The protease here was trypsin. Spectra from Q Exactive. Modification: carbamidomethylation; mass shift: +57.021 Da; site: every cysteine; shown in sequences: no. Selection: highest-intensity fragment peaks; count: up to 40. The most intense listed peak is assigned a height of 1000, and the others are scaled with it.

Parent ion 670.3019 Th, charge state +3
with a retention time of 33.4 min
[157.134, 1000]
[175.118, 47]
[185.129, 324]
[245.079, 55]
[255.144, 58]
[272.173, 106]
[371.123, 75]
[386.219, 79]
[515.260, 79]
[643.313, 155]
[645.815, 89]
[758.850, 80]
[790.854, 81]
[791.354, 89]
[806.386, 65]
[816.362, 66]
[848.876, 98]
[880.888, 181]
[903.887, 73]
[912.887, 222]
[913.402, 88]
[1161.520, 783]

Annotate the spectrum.
175.118 y1 +R, 272.173 y2 +P, 386.219 y3 +N, 515.260 y4 +E, 643.313 y5 +Q, 806.386 y6 +Y, 1161.520 y9 +PEE, 790.854 y13^2, 912.887 y15^2 +ED, 185.129 b2 +AI, 255.144 y2-NH3, 880.888 y15-CH4SO^2, 903.887 y15-H2O^2, 157.134 a2, 245.079 int(ED), 791.354 y13^2 isotope

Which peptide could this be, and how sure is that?
AIEDSGM[Oxidation]KPEEYQENPR
Match confidence: 99%